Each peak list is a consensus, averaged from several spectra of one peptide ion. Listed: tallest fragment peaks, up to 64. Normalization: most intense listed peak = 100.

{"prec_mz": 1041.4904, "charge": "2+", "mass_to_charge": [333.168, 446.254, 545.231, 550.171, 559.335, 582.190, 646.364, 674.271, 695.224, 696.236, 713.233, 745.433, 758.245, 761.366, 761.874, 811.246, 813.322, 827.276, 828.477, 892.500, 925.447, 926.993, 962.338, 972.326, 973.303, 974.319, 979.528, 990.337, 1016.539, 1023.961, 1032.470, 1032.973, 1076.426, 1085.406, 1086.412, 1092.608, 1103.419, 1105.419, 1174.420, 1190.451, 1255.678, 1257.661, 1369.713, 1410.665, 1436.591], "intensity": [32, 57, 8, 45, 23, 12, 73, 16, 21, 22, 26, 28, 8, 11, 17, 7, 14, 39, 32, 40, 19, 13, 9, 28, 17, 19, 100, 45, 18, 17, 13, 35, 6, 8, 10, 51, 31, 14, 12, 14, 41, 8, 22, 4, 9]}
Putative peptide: MTSDDYNYISFVSLLADK
Confidence in the match: almost certain, 99%
Mods: none
Elemental formula: C93H140N20O32S
Monoisotopic mass: 2080.9663 Da
Fragment ions: 333.168: y3, 446.254: y4, 559.335: y5, 646.364: y6, 745.433: y7, 892.500: y8, 979.528: y9, 1092.608: y10, 1255.678: y11, 1369.713: y12, 925.447: y16(2+), 550.171: b5, 713.233: b6, 827.276: b7, 990.337: b8, 1103.419: b9, 1190.451: b10, 1436.591: b12, 695.224: b6-H2O, 972.326: b8-H2O, 973.303: b8-NH3, 1085.406: b9-H2O, 962.338: a8, 1032.470: p-H2O(2+), 1032.973: p-NH3(2+), 974.319: b8-NH3 iso1

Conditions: Species of origin: Zea mays. Fragmentation | CID.